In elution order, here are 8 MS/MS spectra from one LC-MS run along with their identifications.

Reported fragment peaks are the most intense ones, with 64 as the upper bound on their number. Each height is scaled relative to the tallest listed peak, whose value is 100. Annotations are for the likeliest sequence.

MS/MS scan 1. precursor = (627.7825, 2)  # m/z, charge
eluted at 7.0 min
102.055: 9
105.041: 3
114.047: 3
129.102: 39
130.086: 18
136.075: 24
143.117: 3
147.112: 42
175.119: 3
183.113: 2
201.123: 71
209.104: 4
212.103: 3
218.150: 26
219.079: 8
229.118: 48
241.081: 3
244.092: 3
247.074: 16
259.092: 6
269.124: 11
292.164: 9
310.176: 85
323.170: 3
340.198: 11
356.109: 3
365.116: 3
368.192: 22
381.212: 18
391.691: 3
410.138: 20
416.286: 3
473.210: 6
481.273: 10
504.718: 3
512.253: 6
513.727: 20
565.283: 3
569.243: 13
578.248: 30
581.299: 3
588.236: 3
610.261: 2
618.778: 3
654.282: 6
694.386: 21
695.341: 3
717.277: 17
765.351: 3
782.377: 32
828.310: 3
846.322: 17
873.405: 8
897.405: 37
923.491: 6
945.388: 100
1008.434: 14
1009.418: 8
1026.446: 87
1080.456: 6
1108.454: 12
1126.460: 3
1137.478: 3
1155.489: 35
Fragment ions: 102.06 = E immonium | 129.10 = y1-H2O | 130.09 = y1-NH3 | 136.08 = Y immonium | 147.11 = y1 | 201.12 = a2 | 229.12 = b2 | 241.08 = EE-H2O internal | 259.09 = EE internal | 292.16 = y2-H2O | 310.18 = y2 | 391.69 = y6 2+ | 473.21 = DSNR internal | 504.72 = y8-H2O 2+ | 513.73 = y8 2+ | 569.24 = y9-H2O 2+ | 578.25 = y9 2+ | 581.30 = y4 | 618.78 = precursor-H2O 2+ | 695.34 = y5 | 765.35 = y6-NH3 | 782.38 = y6 | 897.41 = y7 | 945.39 = b8 | 1008.43 = y8-H2O | 1009.42 = y8-NH3 | 1026.45 = y8 | 1080.46 = a9 | 1108.45 = b9 | 1137.48 = y9-H2O | 1155.49 = y9
Rank 1: VEEDSNRDYK
Conf.: near certain, 99%
Protein match: Protein phosphatase 1 regulatory subunit 12B (PPP1R12B, O60237)

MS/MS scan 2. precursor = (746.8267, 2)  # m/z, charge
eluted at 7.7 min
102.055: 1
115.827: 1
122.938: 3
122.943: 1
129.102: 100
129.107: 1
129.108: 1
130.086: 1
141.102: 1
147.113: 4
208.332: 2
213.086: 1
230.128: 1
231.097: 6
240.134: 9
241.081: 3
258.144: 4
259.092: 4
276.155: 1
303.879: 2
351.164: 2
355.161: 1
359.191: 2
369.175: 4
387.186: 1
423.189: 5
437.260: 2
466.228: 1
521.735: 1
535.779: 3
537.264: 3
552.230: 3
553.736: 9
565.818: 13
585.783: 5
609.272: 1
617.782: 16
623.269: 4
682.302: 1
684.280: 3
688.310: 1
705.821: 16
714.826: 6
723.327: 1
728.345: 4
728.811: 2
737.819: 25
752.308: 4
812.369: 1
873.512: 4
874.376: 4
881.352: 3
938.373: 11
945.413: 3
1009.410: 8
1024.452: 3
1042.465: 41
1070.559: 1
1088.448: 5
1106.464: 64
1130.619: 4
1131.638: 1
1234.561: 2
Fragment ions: 102.06 = a1 | 129.10 = y1-H2O | 130.09 = y1-NH3 | 147.11 = y1 | 231.10 = a2 | 241.08 = b2-H2O | 258.14 = y2-H2O | 259.09 = b2 | 276.16 = y2 | 355.16 = PAGE internal | 359.19 = a3 | 369.18 = b3-H2O | 387.19 = b3 | 423.19 = y3 | 466.23 = b4-H2O | 521.74 = y10-CH4SO 2+ | 537.26 = b5-H2O | 552.23 = y4 | 553.74 = y10 2+ | 585.78 = y11-CH4SO 2+ | 609.27 = y11-NH3 2+ | 617.78 = y11 2+ | 623.27 = y5 | 682.30 = y12 2+ | 688.31 = y6-CH4SO | 714.83 = precursor-CH4SO 2+ | 723.33 = b7-H2O | 737.82 = precursor-H2O 2+ | 752.31 = y6 | 874.38 = y8-CH4SO | 881.35 = y7 | 938.37 = y8 | 945.41 = y9-CH4SO | 1009.41 = y9 | 1042.47 = y10-CH4SO | 1088.45 = y10-H2O | 1106.46 = y10 | 1234.56 = y11
Rank 1: EEKPAGEEAEM[+15.9949]EK
Conf.: near certain, 99%
Protein match: CapZ-interacting protein (RCSD1, Q6JBY9)

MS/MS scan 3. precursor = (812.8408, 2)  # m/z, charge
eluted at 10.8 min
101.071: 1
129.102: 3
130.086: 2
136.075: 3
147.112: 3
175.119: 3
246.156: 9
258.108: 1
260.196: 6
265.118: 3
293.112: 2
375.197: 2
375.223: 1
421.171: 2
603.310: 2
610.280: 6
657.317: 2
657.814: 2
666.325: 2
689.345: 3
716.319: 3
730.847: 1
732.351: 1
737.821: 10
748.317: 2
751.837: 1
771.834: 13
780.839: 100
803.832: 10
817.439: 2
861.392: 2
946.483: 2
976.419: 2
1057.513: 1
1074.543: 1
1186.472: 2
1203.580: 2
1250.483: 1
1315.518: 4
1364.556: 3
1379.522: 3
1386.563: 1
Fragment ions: 175.12 = y1 | 246.16 = y2 | 375.20 = y3 | 603.31 = y5 | 610.28 = y10 2+ | 716.32 = y12-CH4SO 2+ | 732.35 = y6 | 748.32 = y12 2+ | 780.84 = precursor-CH4SO 2+ | 803.83 = precursor-H2O 2+ | 861.39 = y7 | 976.42 = y8 | 1250.48 = b10 | 1315.52 = b11-CH4SO | 1379.52 = b11 | 1386.56 = b12-CH4SO
Rank 1: EM[+15.9949]ESRDEEVEEAR
Conf.: near certain, 99%
Protein match: Unconventional myosin-XVIIIa (MYO18A, Q92614)

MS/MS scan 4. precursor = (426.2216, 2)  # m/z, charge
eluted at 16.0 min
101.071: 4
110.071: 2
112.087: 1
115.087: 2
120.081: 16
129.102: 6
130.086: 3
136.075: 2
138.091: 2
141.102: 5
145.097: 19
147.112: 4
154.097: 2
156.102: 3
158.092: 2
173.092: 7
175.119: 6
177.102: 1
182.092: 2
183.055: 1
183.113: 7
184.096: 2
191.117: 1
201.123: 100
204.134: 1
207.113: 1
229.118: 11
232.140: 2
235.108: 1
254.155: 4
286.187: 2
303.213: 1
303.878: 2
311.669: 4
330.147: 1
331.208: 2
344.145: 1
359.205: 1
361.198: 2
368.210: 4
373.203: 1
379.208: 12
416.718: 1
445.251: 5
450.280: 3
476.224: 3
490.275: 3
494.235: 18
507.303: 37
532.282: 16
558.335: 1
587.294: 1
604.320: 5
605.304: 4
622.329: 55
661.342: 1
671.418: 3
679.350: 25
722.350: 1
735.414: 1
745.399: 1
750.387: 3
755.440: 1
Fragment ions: 112.09 = R-NH3 immonium | 120.08 = F immonium | 145.10 = a2 | 158.09 = y1-NH3 | 173.09 = b2 | 175.12 = y1 | 232.14 = y2 | 331.21 = y3 | 445.25 = y4 | 532.28 = y5 | 661.34 = y6-H2O | 679.35 = y6 | 750.39 = y7
Rank 1: TAFSNVGR
Conf.: near certain, 99%
Protein match: Translation initiation factor IF-3, mitochondrial (MTIF3, Q9H2K0)

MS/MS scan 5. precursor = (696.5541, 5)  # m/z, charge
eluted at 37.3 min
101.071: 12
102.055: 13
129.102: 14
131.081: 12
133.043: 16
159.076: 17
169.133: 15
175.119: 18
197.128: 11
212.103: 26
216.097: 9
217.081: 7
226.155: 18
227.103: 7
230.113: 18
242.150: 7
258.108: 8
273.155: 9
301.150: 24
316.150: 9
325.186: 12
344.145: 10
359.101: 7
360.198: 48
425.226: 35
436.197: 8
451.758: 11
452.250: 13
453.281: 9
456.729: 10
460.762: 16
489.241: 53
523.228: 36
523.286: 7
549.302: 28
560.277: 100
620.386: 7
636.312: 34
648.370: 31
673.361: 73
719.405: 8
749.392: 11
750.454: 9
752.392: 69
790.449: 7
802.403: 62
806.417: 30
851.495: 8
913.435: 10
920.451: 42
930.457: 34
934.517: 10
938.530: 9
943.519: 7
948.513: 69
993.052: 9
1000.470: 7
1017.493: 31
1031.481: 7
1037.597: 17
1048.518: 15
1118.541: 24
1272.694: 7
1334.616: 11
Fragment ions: 101.07 = Q immonium | 102.06 = E immonium | 131.08 = a2 | 133.04 = C(cam) immonium | 159.08 = b2 | 169.13 = PV-CO internal | 175.12 = y1 | 197.13 = PV internal | 212.10 = b3-H2O | 216.10 = SQ internal | 217.08 = SE internal | 226.16 = PK internal | 227.10 = PE internal | 230.11 = b3 | 258.11 = QE internal | 273.16 = a4 | 301.15 = b4 | 325.19 = PVQ internal | 360.20 = y3 | 425.23 = b9 2+ | 452.25 = PKPE internal | 453.28 = PVQK internal | 456.73 = y8-H2O 2+ | 489.24 = y4 | 523.29 = b11 2+ | 549.30 = PKPEP internal | 560.28 = y5 | 648.37 = PKPEPV internal | 673.36 = y6 | 752.39 = b8 | 802.40 = y7 | 913.44 = y8-NH3 | 930.46 = y8 | 934.52 = b19-H2O 2+ | 943.52 = b19 2+ | 948.51 = b10 | 993.05 = b20 2+ | 1000.47 = y9-NH3 | 1017.49 = y9 | 1118.54 = y10 | 1272.69 = b13 | 1334.62 = y12
Rank 1: ASAAPKPEPVPVQKPTVTSVC[+57.0215]SETSQELAEGQR
Conf.: near certain, 99%

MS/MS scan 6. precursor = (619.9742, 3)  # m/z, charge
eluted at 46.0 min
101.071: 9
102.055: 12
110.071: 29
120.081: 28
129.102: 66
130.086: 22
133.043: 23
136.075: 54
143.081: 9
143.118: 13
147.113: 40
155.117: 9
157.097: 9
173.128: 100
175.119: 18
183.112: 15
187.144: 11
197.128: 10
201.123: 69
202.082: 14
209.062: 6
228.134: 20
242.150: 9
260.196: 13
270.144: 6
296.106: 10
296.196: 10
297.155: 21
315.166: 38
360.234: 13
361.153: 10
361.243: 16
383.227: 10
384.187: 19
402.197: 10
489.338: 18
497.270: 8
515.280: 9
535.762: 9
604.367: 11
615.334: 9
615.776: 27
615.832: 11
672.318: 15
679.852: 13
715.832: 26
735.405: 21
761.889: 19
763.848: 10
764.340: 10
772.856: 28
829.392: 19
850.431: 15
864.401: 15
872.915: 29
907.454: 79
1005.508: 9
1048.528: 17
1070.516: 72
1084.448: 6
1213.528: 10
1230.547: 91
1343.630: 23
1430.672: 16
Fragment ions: 129.10 = y1-H2O | 130.09 = y1-NH3 | 133.04 = C(cam) immonium | 136.08 = Y immonium | 147.11 = y1 | 173.13 = a2 | 183.11 = b2-H2O | 201.12 = b2 | 202.08 = NS internal | 228.13 = LN internal | 260.20 = y2 | 296.20 = b3-H2O | 297.16 = SLN-H2O internal | 315.17 = SLN internal | 361.15 = SLC[+57.0215] internal | 361.24 = y3 | 402.20 = SLNS internal | 489.34 = y4 | 497.27 = b5-H2O | 515.28 = b5 | 535.76 = y9 2+ | 604.37 = y5 | 615.78 = y10 2+ | 672.32 = y11 2+ | 715.83 = y12 2+ | 735.41 = y6 | 763.85 = y13-H2O 2+ | 764.34 = y13-NH3 2+ | 772.86 = y13 2+ | 829.39 = y14 2+ | 850.43 = y7 | 864.40 = y15-NH3 2+ | 872.92 = y15 2+ | 907.45 = y8 | 1070.52 = y9 | 1213.53 = y10-NH3 | 1230.55 = y10 | 1343.63 = y11 | 1430.67 = y12
Rank 1: ISLNSLC[+57.0215]YGDMDKTIK
Conf.: near certain, 99%
Protein match: Copine-3 (CPNE3, O75131)

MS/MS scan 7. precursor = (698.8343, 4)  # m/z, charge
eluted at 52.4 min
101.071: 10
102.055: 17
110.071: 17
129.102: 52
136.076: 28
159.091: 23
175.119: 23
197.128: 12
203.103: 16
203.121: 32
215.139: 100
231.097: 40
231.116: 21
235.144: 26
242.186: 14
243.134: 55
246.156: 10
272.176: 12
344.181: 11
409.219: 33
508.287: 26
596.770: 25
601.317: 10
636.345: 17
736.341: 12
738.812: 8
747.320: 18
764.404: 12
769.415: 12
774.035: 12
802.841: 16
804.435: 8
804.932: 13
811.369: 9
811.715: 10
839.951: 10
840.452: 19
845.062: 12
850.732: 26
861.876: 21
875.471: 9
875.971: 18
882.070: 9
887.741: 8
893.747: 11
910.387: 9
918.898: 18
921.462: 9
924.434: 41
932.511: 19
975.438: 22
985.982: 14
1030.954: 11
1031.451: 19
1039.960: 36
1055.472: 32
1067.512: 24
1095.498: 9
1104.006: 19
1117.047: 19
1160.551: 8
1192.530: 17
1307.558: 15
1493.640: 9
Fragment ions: 101.07 = Q immonium | 102.06 = E immonium | 110.07 = H immonium | 136.08 = Y immonium | 159.09 = W immonium | 175.12 = y1 | 203.10 = ET-CO internal | 215.14 = a2 | 231.10 = ET internal | 242.19 = LK internal | 243.13 = b2 | 246.16 = y2 | 344.18 = b3 | 409.22 = y3 | 508.29 = y4 | 596.77 = y9 2+ | 636.35 = y5 | 736.34 = y17 3+ | 738.81 = y11-NH3 2+ | 747.32 = y11 2+ | 764.40 = y6 | 774.04 = y18 3+ | 802.84 = y12-NH3 2+ | 850.73 = y20 3+ | 861.88 = y13 2+ | 893.75 = y21 3+ | 910.39 = y14-NH3 2+ | 918.90 = y14 2+ | 924.43 = y7 | 975.44 = y15 2+ | 1030.95 = y16-H2O 2+ | 1031.45 = y16-NH3 2+ | 1039.96 = y16 2+ | 1055.47 = y8 | 1095.50 = y17-NH3 2+ | 1104.01 = y17 2+ | 1160.55 = y18 2+ | 1192.53 = y9 | 1307.56 = y10 | 1493.64 = y11
Rank 1: LETELKELNTQWDHMC[+57.0215]QQVYAR
Conf.: near certain, 99%
Protein match: Dystrophin (DMD, P11532)

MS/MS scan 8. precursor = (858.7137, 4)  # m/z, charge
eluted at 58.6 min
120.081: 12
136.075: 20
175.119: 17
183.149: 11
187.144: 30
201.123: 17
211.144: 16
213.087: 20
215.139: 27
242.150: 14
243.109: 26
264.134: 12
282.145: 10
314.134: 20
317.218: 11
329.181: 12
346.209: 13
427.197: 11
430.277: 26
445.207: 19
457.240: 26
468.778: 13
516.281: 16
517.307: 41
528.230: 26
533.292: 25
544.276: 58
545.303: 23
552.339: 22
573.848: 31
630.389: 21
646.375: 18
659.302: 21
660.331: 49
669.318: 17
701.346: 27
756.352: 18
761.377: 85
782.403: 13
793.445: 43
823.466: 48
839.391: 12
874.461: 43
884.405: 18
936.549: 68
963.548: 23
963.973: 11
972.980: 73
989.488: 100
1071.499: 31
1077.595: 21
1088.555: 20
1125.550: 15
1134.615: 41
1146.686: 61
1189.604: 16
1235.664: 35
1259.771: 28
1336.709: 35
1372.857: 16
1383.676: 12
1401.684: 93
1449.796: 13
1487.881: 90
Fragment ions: 136.08 = Y immonium | 175.12 = y1 | 183.15 = PL-CO internal | 201.12 = TV internal | 211.14 = PL internal | 213.09 = DP internal | 215.14 = a2 | 264.13 = PPS-H2O internal | 282.15 = PPS internal | 314.13 = PDT internal | 346.21 = b6-NH3 2+ | 430.28 = y4 | 445.21 = PPSY internal | 468.78 = b8 2+ | 517.31 = b9 2+ | 528.23 = PDTVD internal | 544.28 = PPSYV internal | 545.30 = y5 | 552.34 = PLLLD internal | 573.85 = b10 2+ | 630.39 = b11 2+ | 659.30 = PSYVPD internal | 660.33 = y6 | 701.35 = y13 2+ | 761.38 = y7 | 823.47 = b7 | 874.46 = y8 | 936.55 = b8 | 963.97 = y18-H2O 2+ | 972.98 = y18 2+ | 989.49 = y9 | 1088.56 = y10 | 1146.69 = b10 | 1189.60 = y11 | 1259.77 = b11 | 1372.86 = b12 | 1383.68 = y13-H2O | 1401.68 = y13 | 1487.88 = b13
Rank 1: LERPLVDLPLLLDPPSYVPDTVDLTDDALAR
Conf.: near certain, 99%
Protein match: 4'-phosphopantetheine phosphatase (PANK4, Q9NVE7)

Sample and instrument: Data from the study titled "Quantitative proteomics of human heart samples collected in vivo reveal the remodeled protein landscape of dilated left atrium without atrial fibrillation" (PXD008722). Organism(s): Homo sapiens. Sample conditions: material: right atrium biopsy; clinical group: mitral valve regurgitation; fraction: 3. For digestion, trypsin was used. Acquisition details: instrument Q Exactive, fragmentation HCD.